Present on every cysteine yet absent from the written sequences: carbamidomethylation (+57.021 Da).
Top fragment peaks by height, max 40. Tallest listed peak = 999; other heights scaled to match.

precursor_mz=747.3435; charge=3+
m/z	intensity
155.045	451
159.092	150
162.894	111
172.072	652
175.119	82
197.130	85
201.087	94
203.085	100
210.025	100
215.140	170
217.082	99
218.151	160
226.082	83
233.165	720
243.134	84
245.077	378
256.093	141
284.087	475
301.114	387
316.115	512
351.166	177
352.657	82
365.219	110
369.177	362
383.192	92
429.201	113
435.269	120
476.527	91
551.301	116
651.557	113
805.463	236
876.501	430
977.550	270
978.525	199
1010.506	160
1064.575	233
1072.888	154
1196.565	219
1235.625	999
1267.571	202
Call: GNELLDEAMAADKSDEWFAK (fairly high, 90%)
Calculated mass: 2239.0103 Da
Matched intensity: 37%
Cleavages seen: 7 of 19
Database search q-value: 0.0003
Order not shown by the fragments: G1-N2, L4-A10, A11-D12, K13-E16, A19-K20
Labelled peaks:
218.15 → y2
365.22 → y3
551.30 → y4
1010.51 → y8
1196.57 → y10
172.07 → b2
301.11 → b3
155.05 → b2-17
284.09 → b3-17
316.12 → int. DEA
429.20 → int. LDEA
159.09 → immonium W

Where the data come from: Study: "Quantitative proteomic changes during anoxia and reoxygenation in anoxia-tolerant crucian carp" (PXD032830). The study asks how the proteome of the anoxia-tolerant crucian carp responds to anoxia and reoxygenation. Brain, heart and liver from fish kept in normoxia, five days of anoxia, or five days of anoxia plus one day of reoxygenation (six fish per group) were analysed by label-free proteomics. Tissue lysis, acetone precipitation, reduction and alkylation, trypsin digestion, ZipTip C18 cleanup; nano-LC on a 50 cm PepMap C18 column with a Q Exactive, data-dependent top-10 HCD, label-free quantification. Recorded for this sample: organism: Carassius carassius. Protein cleavage by trypsin. Run on Q Exactive.